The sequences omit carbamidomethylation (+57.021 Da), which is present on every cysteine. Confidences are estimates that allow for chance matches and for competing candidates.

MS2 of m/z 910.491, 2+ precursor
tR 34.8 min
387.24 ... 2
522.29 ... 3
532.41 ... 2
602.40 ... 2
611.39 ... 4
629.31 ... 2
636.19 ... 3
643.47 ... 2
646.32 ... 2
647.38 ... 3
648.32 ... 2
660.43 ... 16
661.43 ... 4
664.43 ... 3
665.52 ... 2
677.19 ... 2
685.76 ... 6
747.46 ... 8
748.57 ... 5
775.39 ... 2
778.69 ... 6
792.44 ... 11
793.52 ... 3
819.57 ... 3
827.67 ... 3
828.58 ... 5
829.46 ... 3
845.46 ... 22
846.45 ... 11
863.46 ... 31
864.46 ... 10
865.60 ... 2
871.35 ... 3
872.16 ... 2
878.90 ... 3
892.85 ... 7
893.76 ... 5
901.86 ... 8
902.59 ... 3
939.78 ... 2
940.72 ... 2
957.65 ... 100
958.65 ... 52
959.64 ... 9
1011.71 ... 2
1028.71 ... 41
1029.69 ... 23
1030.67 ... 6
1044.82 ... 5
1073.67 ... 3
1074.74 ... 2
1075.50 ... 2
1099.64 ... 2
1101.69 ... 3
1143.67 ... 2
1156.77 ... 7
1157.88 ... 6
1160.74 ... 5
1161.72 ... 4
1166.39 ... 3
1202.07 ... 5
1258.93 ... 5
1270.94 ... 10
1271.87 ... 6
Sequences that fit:
1. YTGEVNKAPLSPLQFR 99%
Chemical formula: C83H130N22O24 | Intensity explained: 76% | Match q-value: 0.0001 | Taxon: Trypanosoma brucei | Measured neutral mass: 1818.967 Da
Matched peaks:
y5 660.43
y6 747.46
y8 957.65
y9 1028.71
y10 1156.77
y11 1270.94
y14^2+ 778.69
b6 664.43
b7 792.44
b8 863.46
b10 1073.67
b11 1160.74
y5-17 643.47
b5-18 532.41
b6-18 646.32
b6-17 647.38
b7-17 775.39
b8-18 845.46
b11-17 1143.67
a5 522.29
p-18^2+ 901.86
y5 isotope 661.43
y6 isotope 748.57
b7 isotope 793.52
b8 isotope 864.46
y8 isotope 958.65
y9 isotope 1029.69
b10 isotope 1074.74
y10 isotope 1157.88
y11 isotope 1271.87

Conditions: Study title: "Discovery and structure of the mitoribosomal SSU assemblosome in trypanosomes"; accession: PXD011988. The sample was sourced from Trypanosoma brucei brucei TREU927. Sample conditions: strain: TREU927; material: affinity-purified mitoribosomal small subunit assembly intermediate. Protein cleavage by trypsin. Spectrometer: LTQ Orbitrap Elite. Fragment m/z values are accurate only to about 0.5.